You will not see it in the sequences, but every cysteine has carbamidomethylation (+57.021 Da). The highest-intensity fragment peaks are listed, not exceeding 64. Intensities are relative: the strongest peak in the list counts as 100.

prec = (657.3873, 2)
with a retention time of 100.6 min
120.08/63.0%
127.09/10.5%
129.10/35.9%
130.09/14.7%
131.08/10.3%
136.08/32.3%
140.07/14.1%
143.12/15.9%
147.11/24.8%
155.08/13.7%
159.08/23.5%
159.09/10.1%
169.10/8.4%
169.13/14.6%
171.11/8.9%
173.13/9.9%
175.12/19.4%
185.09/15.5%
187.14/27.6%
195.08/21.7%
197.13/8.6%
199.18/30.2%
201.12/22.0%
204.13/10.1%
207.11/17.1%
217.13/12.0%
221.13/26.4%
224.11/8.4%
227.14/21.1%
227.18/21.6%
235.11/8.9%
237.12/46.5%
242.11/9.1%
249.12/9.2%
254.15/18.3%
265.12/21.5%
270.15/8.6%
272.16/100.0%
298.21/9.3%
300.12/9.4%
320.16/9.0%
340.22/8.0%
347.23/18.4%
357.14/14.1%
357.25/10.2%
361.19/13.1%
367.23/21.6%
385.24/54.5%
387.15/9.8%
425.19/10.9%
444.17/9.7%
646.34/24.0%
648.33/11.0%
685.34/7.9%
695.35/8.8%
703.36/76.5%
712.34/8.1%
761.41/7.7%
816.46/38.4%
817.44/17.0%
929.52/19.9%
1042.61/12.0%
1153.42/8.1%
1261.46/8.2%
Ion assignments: y1 +K 147.11 | y3 +SI 347.23 | y6 +PSD 646.34 | y7 +G 703.36 | y9 +LI 929.52 | y10 +L 1042.61 | b2 +SA 159.08 | b3 +I 272.16 | b4 +L 385.24 | y1-H2O 129.10 | y1-NH3 130.09 | b3-H2O 254.15 | b4-H2O 367.23 | a2 131.08 | a4 357.25 | internal GPS 242.11 | internal AIL 298.21 | internal PSD 300.12 | internal GPSD 357.14 | internal PSDS 387.15
Best hit: SAILLIGPSDSIK (confidence 0.99)
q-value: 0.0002
Source protein: Lipoprotein (PMI2670, B4EY38)
Taxon: Proteus mirabilis
Order not fixed by the main ion series: S1-A2, P8-D10, S11-I12

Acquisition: Organisms in this study: Candida albicans and Proteus mirabilis HI4320. Experimental condition: strain: HI4320; medium: KBM cell culture medium; treatment: none (unconditioned medium); time: 5 h. The proteins were cleaved with trypsin. Spectra from Q Exactive HF.